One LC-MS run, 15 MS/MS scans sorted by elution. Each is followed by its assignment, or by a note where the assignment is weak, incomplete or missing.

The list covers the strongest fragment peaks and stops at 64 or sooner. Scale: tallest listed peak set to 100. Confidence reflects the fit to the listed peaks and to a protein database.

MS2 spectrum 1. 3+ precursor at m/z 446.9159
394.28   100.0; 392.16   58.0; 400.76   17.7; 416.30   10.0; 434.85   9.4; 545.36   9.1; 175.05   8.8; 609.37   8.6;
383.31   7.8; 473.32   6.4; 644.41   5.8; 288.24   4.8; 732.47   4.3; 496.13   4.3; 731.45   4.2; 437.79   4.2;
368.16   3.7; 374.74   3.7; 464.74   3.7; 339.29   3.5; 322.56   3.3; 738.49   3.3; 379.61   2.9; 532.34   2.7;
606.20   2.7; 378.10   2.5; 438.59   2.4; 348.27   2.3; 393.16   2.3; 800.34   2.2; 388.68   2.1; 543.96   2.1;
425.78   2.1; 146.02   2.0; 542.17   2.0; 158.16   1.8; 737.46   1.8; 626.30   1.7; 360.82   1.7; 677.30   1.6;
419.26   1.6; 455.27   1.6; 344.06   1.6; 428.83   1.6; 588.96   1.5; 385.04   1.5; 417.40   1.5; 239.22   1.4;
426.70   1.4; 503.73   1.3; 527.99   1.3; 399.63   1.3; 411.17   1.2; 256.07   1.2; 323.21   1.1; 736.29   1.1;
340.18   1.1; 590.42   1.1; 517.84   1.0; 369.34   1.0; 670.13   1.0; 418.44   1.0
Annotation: no ion series assigned
Candidate: unassigned

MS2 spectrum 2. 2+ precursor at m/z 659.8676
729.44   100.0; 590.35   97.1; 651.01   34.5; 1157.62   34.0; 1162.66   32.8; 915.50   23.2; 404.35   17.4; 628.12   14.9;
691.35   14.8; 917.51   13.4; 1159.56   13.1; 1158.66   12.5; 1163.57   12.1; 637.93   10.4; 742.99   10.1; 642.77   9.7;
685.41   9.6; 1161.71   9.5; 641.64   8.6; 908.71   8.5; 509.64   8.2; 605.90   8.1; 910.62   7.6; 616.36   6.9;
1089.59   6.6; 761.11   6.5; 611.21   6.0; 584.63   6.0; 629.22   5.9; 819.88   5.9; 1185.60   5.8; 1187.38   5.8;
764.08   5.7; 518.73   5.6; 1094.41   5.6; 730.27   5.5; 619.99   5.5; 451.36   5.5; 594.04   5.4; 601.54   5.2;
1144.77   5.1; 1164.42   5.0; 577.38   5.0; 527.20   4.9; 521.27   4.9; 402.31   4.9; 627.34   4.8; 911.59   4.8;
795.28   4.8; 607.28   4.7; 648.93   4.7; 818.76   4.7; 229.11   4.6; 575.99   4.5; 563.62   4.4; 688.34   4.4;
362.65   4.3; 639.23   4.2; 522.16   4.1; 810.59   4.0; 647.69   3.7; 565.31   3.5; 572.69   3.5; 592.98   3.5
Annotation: 616.36 is y4, 729.44 is y5, 915.50 is y6, 404.35 is b1, 590.35 is b2, 1144.77 is b6, 685.41 is b3-H2O, 651.01 is parent-H2O 2+, 730.27 is y5 iso1
Candidate: [+304.2071]-VWLFFM[+15.9949]R
Confidence in the match: unlikely

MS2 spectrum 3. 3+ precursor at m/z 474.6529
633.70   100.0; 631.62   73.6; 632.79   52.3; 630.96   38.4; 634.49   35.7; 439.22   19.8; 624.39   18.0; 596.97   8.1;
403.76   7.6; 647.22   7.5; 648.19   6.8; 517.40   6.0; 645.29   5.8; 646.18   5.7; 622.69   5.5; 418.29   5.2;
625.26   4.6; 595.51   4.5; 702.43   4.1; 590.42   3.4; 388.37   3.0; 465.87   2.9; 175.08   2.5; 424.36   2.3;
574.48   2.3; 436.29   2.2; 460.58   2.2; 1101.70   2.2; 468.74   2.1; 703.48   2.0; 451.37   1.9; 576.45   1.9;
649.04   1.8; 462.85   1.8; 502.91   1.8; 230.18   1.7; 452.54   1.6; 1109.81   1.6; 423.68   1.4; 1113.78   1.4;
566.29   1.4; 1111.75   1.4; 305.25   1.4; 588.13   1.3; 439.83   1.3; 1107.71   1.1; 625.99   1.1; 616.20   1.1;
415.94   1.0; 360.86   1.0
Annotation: 175.08 is y1, 418.29 is b1, 517.40 is b2, 574.48 is b3, 702.43 is b4, 624.39 is b6 2+, 590.42 is y2-NH3, 468.74 is parent-H2O 3+, 703.48 is b4 iso1
Candidate: [+304.2071]-LVGQLK[+304.2071]R
Confidence in the match: likely

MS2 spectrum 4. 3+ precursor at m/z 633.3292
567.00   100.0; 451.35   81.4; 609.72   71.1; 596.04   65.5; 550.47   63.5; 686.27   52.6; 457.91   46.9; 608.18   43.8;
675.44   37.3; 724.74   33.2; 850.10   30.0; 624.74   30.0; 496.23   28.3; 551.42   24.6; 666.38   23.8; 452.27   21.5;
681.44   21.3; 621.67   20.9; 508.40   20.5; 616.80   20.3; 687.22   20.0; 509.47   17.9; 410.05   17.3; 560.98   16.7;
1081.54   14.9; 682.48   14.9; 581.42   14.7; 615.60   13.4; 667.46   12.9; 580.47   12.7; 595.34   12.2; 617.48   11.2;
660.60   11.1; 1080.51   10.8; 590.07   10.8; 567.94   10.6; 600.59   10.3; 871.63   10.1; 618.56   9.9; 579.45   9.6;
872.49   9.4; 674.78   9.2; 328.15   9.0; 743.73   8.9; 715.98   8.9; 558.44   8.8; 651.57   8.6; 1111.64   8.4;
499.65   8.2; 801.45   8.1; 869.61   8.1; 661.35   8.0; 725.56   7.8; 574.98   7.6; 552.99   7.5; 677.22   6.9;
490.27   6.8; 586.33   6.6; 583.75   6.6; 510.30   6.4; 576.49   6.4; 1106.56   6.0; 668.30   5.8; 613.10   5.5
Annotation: 451.35 is y1, 550.47 is y2, 681.44 is y3, 410.05 is y4 2+, 686.27 is y9 2+, 457.91 is y9 3+, 743.73 is y10 2+, 496.23 is y10 3+, 567.00 is y12 3+, 596.04 is y13 3+, 1080.51 is b10, 609.72 is b11 2+, 674.78 is b12 2+, 724.74 is b13 2+, 452.27 is y1 iso1, 551.42 is y2 iso1
Candidate: [+42.0106]-ASPDDPLRADHMVK[+304.2071]
Confidence in the match: likely

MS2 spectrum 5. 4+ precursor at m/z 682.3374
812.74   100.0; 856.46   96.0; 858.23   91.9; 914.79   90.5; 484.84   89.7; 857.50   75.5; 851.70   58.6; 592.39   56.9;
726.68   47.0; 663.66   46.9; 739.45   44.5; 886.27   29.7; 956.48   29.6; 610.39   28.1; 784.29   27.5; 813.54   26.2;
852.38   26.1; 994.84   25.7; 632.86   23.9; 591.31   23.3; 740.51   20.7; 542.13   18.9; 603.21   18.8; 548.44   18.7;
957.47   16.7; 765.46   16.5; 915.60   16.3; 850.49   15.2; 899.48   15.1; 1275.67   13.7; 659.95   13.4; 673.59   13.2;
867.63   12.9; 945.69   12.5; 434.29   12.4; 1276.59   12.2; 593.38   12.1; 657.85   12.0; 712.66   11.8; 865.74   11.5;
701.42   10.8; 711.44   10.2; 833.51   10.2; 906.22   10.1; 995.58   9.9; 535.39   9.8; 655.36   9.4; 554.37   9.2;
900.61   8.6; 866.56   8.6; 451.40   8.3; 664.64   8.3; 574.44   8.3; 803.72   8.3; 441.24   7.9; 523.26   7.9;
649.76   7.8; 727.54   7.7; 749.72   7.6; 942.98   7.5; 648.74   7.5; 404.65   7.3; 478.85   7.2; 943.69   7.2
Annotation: 451.40 is y1, 548.44 is y2, 523.26 is y10 3+, 994.84 is y13 2+, 663.66 is y13 3+, 610.39 is b3, 739.45 is b4, 592.39 is b3-H2O, 711.44 is a4, 784.29 is y10 2+ or b10 2+, 995.58 is b6-H2O or y6-H2O, 593.38 is b3-H2O iso1
Candidate: [+304.2071]-ASFENC[+57.0215]M[+15.9949]SYRM[+15.9949]SLHQPK[+304.2071]
Confidence in the match: likely

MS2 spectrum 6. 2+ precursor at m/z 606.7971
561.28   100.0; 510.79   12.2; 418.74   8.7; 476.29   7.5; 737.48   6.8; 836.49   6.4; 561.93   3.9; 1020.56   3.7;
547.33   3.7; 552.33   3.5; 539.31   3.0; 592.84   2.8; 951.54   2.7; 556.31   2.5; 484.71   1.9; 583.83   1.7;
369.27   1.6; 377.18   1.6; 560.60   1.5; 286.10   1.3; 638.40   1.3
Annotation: no ion series assigned
Candidate: none found

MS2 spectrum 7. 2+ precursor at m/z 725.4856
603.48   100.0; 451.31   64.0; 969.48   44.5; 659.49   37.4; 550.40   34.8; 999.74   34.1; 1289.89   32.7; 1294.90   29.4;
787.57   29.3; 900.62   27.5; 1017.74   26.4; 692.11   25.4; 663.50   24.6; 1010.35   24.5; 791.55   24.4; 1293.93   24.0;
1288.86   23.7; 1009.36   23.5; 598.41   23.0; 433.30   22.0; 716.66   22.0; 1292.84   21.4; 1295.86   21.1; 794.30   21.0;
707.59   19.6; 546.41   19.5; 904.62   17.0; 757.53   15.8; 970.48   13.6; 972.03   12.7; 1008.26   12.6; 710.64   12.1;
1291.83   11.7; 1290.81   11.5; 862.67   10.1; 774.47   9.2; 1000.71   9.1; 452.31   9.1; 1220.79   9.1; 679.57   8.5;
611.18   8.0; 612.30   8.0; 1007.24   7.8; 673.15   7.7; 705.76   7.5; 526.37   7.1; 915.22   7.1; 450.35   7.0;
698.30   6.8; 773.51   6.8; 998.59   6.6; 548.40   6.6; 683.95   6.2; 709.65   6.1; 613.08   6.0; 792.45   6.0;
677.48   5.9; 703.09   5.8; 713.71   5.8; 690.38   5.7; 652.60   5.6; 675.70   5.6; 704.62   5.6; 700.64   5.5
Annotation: 451.31 is y1, 550.40 is y2, 663.50 is y3, 791.55 is y4, 904.62 is y5, 1017.74 is y6, 433.30 is b1, 546.41 is b2, 659.49 is b3, 787.57 is b4, 900.62 is b5, 999.74 is b6, 773.51 is y4-H2O, 716.66 is parent-H2O 2+, 452.31 is y1 iso1, 792.45 is y4 iso1
Candidate: [+304.2071]-QLLQIVK[+304.2071]
Confidence in the match: probable
Elemental formula: C55[13C]14H122N12[15N]4O16 | Backbone bonds with an ion: 6 of 6 | Organism: Homo sapiens | Order not fixed by the main ion series: none

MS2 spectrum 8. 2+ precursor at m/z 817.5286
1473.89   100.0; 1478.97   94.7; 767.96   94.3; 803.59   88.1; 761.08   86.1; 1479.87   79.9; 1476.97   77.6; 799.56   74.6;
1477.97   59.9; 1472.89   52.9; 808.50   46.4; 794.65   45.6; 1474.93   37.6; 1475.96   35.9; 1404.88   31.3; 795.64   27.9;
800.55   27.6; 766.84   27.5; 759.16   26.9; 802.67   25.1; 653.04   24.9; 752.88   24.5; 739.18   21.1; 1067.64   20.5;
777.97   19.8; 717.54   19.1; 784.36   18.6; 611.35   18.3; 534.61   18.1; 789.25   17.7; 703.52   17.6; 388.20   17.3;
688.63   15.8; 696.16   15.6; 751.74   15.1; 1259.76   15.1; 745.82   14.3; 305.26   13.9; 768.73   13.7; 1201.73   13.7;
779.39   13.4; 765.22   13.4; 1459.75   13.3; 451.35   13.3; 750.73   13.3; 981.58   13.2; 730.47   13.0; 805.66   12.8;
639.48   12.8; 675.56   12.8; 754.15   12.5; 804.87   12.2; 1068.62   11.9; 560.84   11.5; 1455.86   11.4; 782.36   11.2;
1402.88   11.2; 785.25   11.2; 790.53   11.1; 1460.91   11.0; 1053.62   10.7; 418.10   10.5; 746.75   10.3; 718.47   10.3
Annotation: no ion series assigned
Candidate: not identified

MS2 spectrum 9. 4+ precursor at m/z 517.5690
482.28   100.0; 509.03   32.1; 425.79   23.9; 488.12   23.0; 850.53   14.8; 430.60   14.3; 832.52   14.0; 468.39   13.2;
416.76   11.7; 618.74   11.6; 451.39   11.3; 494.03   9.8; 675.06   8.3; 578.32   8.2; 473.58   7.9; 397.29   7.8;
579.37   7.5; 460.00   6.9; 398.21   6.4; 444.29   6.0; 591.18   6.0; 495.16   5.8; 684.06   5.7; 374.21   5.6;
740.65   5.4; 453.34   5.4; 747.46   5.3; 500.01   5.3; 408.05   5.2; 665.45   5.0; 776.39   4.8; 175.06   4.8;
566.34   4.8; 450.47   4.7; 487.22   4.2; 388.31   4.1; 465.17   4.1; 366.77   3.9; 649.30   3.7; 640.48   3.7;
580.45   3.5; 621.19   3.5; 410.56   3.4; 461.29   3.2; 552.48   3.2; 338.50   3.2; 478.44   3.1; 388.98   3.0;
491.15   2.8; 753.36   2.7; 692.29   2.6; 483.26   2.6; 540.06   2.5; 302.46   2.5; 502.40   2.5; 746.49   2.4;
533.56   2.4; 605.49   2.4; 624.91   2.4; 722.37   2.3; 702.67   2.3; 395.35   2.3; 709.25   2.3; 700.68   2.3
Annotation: no ion series assigned
Candidate: no peptide assigned

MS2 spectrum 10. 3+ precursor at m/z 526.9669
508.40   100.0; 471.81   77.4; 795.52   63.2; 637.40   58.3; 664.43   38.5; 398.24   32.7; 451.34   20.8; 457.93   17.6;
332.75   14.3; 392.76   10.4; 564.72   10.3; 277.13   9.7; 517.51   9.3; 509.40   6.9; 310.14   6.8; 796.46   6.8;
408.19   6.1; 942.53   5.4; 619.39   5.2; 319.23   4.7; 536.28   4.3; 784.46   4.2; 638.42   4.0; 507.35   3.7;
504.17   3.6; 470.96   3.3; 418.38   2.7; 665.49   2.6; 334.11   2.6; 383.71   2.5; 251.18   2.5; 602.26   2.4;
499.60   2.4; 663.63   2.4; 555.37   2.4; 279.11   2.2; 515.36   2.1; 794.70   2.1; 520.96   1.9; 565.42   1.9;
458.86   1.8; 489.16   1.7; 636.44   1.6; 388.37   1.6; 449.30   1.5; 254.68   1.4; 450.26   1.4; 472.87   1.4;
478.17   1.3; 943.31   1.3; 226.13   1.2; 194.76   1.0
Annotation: 451.34 is y1, 508.40 is y2, 637.40 is y3, 319.23 is y3 2+, 784.46 is y4, 392.76 is y4 2+, 418.38 is b1, 517.51 is b2, 664.43 is b3, 332.75 is b3 2+, 795.52 is b4, 398.24 is b4 2+, 942.53 is b5, 471.81 is b5 2+, 536.28 is b6 2+, 564.72 is b7 2+, 619.39 is y3-H2O, 383.71 is y4-H2O 2+, 509.40 is y2 iso1, 638.42 is y3 iso1, 665.49 is b3 iso1, 796.46 is b4 iso1
Candidate: [+304.2071]-LVM[+15.9949]MFEGK[+304.2071]
Confidence in the match: confident
Elemental formula: C59[13C]14H121N11[15N]4O18S2 | Backbone bonds with an ion: 7 of 7 | Organism: Homo sapiens | Order not fixed by the main ion series: none

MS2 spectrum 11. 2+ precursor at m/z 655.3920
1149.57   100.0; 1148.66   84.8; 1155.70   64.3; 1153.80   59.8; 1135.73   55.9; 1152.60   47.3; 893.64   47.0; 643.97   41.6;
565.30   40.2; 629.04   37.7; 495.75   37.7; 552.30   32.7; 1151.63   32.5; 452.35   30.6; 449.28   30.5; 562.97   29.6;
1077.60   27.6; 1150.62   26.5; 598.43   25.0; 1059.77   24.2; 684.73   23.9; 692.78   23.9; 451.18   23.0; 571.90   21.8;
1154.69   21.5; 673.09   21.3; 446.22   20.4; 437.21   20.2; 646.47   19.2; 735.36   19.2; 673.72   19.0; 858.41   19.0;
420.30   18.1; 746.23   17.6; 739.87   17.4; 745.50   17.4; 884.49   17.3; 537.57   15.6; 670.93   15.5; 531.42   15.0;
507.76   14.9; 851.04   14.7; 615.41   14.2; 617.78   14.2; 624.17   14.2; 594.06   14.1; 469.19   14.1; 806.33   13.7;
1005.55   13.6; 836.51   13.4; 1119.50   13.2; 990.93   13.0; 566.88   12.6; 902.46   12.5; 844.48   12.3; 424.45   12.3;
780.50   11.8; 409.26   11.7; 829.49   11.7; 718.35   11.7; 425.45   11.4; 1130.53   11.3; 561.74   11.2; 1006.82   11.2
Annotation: 745.50 is y6, 858.41 is y7, 452.35 is b1, 565.30 is b2, 780.50 is b4, 893.64 is b5, 1006.82 is b6, 1135.73 is b7, 424.45 is a1, 537.57 is a2, 646.47 is parent-H2O 2+
Candidate: [+304.2071]-FLSQLLER
Confidence in the match: likely

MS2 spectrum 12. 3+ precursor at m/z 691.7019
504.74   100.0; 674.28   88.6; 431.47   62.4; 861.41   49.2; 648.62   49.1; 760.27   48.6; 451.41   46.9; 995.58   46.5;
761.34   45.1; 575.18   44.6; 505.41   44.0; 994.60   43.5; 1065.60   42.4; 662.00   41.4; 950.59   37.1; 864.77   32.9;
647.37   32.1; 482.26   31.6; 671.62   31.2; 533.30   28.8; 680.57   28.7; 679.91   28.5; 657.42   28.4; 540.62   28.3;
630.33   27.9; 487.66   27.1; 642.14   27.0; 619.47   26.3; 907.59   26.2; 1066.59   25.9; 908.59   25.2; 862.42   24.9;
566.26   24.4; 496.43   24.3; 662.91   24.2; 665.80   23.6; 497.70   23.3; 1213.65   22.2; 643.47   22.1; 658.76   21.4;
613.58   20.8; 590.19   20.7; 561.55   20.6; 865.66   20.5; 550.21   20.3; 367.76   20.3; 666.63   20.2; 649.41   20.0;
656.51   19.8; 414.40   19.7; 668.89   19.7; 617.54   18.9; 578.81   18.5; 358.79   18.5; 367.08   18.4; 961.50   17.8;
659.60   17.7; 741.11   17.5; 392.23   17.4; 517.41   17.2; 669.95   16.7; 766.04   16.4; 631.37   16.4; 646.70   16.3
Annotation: no ion series assigned
Candidate: no confident match

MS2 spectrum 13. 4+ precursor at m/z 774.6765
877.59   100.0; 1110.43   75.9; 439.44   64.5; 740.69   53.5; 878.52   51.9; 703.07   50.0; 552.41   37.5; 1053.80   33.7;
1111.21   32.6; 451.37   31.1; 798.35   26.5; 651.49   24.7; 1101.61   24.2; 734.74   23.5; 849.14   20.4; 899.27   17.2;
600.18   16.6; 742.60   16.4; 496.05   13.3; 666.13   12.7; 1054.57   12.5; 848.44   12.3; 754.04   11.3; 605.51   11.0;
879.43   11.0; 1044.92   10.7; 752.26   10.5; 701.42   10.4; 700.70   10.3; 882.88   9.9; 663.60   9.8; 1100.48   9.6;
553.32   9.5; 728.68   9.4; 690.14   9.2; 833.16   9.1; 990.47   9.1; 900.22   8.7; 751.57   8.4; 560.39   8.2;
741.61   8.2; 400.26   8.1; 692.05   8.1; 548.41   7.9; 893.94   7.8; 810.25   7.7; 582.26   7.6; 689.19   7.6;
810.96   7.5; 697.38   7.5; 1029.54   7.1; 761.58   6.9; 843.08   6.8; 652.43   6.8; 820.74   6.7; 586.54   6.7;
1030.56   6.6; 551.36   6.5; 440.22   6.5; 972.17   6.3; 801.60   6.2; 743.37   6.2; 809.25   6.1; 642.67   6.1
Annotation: no ion series assigned
Candidate: unknown

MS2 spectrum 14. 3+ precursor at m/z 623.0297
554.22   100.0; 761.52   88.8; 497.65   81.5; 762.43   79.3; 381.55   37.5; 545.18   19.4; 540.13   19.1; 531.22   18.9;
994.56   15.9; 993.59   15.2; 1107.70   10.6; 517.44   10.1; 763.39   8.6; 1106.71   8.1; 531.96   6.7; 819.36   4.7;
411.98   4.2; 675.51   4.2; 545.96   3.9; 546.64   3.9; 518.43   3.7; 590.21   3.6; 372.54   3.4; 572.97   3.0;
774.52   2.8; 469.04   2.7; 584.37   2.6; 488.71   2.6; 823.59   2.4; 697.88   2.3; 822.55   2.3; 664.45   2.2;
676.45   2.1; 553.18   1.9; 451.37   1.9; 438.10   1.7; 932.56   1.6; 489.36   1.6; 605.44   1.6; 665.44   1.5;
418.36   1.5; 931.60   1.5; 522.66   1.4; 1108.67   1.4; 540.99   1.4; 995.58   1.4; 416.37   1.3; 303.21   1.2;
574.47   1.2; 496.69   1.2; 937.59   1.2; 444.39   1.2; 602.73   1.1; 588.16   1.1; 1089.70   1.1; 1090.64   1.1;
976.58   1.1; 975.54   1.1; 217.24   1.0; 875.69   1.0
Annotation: 664.45 is y5, 761.52 is y6, 381.55 is y6 2+, 931.60 is y8, 675.51 is b4, 822.55 is b5, 993.59 is b7, 497.65 is b7 2+, 1106.71 is b8, 554.22 is b8 2+, 545.18 is b8-H2O 2+, 517.44 is b2 or y4, 676.45 is b4 iso1
Candidate: [+304.2071]-IVTGFNGIPFTIQR
Confidence in the match: confident
Elemental formula: C81[13C]7H140N20[15N]2O22 | Backbone bonds with an ion: 6 of 13 | Organism: Homo sapiens | Order not fixed by the main ion series: I1-G4, F10-R14

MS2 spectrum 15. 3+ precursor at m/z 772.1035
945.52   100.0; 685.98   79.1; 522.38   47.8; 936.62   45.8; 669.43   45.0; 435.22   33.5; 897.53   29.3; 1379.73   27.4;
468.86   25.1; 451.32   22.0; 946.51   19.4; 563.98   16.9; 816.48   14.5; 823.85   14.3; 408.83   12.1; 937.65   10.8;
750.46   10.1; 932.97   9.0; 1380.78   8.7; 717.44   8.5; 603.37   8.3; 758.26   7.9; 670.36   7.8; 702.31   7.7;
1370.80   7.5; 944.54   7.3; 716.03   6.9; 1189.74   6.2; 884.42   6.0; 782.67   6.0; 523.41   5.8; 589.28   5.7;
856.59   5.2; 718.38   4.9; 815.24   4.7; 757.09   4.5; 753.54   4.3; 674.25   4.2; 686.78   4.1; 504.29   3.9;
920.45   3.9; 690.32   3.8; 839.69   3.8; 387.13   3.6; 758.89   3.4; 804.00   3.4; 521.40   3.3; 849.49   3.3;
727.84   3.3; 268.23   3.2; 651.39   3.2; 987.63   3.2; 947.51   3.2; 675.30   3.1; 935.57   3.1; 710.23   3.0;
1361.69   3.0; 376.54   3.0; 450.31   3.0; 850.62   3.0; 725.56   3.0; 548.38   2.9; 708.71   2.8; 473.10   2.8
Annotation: no ion series assigned
Candidate: unknown

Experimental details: The sample originates from Homo sapiens. Proteome integral solubility alteration (PISA) thermal stability assays were used to find proteins whose thermostability changes with calcium, across human cell lysate, yeast lysate and mouse mitochondria. In these runs, HEK293T lysates treated with EGTA, calcium, magnesium or calcium plus magnesium were heated over a 42-62 °C gradient, and the soluble fractions were TMTpro-multiplexed and fractionated. Sample details: strain: HEK293T; material: cell lysate, soluble fraction after heating; treatment: thermal gradient 42-62 °C (PISA); fraction: 3. The proteins were cleaved with trypsin. Acquired on Orbitrap Eclipse with CID. Fragment masses are of low resolution, good to about 0.5 m/z.